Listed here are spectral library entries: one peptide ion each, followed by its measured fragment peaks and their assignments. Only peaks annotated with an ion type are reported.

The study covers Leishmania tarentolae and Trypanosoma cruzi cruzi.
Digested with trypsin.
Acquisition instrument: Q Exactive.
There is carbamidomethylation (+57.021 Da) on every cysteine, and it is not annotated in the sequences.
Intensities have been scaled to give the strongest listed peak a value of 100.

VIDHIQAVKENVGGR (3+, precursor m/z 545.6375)
175.119   34 (y1),
185.165   99 (a2),
253.093   78 (int. DH),
289.162   68 (y3),
366.178   50 (int. IDH),
436.576   29 (y12 3+),
465.243   44 (b4),
502.272   100 (y5),
631.317   79 (y6),
711.878   35 (y13 2+),
759.403   65 (y7),
777.425   52 (b7),
858.471   32 (y8),
929.515   74 (y9),
1057.558   46 (y10)
Estimated probability: 0.99

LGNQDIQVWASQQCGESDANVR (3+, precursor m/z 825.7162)
175.119   36 (y1),
198.087   9 (int. SQ-H2O),
200.139   7 (int. QV-CO),
216.098   25 (int. SQ),
228.135   9 (int. QV),
230.129   8 (int. WA-CO),
243.109   22 (int. NQ),
257.125   8 (int. QQ),
258.126   10 (int. WA),
274.188   13 (y2),
285.155   8 (b3),
286.154   11 (int. VW),
344.158   12 (int. SQQ),
347.103   6 (int. CGE),
357.179   13 (int. QDI),
388.230   16 (y3),
413.214   8 (b4),
456.246   10 (int. DIQV),
459.268   50 (y4),
471.219   7 (int. NQDI),
485.250   8 (int. QVWA),
510.233   7 (b5-H2O),
511.217   14 (b5-NH3),
528.242   35 (b5),
559.239   11 (y10-H2O 2+),
574.295   19 (y5),
613.336   7 (a6),
624.299   13 (b6-NH3),
641.327   16 (b6),
661.328   72 (y6),
752.362   11 (b7-NH3),
769.384   17 (b7),
790.368   25 (y7),
847.393   96 (y8),
851.434   22 (b8-NH3),
868.458   37 (b8),
1007.424   100 (y9),
1037.511   6 (b9-NH3),
1054.535   10 (b9),
1118.458   29 (y10-NH3),
1125.565   7 (b10),
1135.476   53 (y10),
1263.541   7 (y11),
1350.573   21 (y12),
1421.613   16 (y13)
Estimated probability: 0.99

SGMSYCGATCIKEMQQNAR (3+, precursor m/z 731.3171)
175.118   13 (y1),
276.102   21 (b3),
345.123   16 (b4-H2O),
363.132   14 (b4),
488.250   8 (y4),
616.316   18 (y5),
689.836   13 (y11 2+),
725.651   8 (parent-NH3 3+),
747.354   29 (y6),
753.861   52 (y13 2+),
824.868   10 (y14-H2O 2+),
833.877   100 (y14 2+),
876.399   43 (y7),
915.404   61 (y15 2+),
958.921   58 (y16 2+),
1004.496   47 (y8),
1024.448   11 (y17 2+),
1117.580   20 (y9),
1277.607   20 (y10),
1378.638   15 (y11),
1506.717   16 (y13)
Estimated probability: 0.99

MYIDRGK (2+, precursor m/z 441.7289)
84.081   12 (immonium K-NH3),
86.097   11 (immonium L/I),
104.053   100 (immonium M),
129.102   13 (y1-H2O),
136.076   23 (immonium Y),
267.116   96 (a2),
295.110   8 (b2),
360.235   16 (y3),
376.208   14 (y6 2+),
385.218   6 (int. IDR),
475.263   24 (y4),
588.347   60 (y5),
751.409   29 (y6)
Estimated probability: 0.98

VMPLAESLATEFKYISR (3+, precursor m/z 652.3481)
157.133   3 (int. LA-CO),
173.092   4 (int. AT),
173.128   11 (int. SL-CO),
175.118   9 (y1),
183.149   84 (int. PL-CO),
185.128   7 (int. LA),
201.086   7 (int. AE),
201.122   5 (int. SL),
203.121   73 (a2),
211.143   45 (int. PL),
231.115   15 (b2),
254.151   2 (int. SLA-H2O),
262.151   10 (y2),
270.108   4 (int. AES-H2O),
272.159   3 (int. SLA),
276.170   3 (int. FK),
282.180   20 (int. PLA),
288.118   11 (int. AES),
314.170   3 (int. LAE),
373.206   3 (int. SLAT),
375.234   11 (y3),
401.201   6 (int. LAES),
407.232   5 (y6 2+),
411.221   14 (int. PLAE),
462.750   2 (y7-H2O 2+),
498.254   7 (int. PLAES),
522.278   8 (y8 2+),
538.297   29 (y4),
557.798   8 (y9 2+),
575.643   21 (y15 3+),
611.336   4 (int. PLAESL),
614.340   8 (y10 2+),
657.855   20 (y11 2+),
658.356   22 (y11 2+ 13C),
666.392   13 (y5),
713.375   4 (y12-H2O 2+),
713.874   5 (y12-H2O 2+ 13C),
722.376   19 (y12 2+),
722.878   21 (y12 2+ 13C),
748.886   9 (y13-H2O 2+),
749.388   13 (y13-NH3 2+),
757.894   64 (y13 2+),
758.395   100 (y13 2+ 13C),
805.435   4 (y14-H2O 2+),
805.933   6 (y14-H2O 2+ 13C),
813.463   21 (y6),
853.953   5 (y15-H2O 2+),
854.454   7 (y15-NH3 2+),
862.962   25 (y15 2+),
912.478   2 (b9),
942.500   16 (y7),
1043.550   35 (y8),
1114.589   35 (y9),
1227.669   10 (y10),
1297.679   2 (y11-NH3),
1314.693   13 (y11),
1315.703   18 (y11 13C),
1443.747   7 (y12),
1444.745   10 (y12 13C)
Estimated probability: 0.99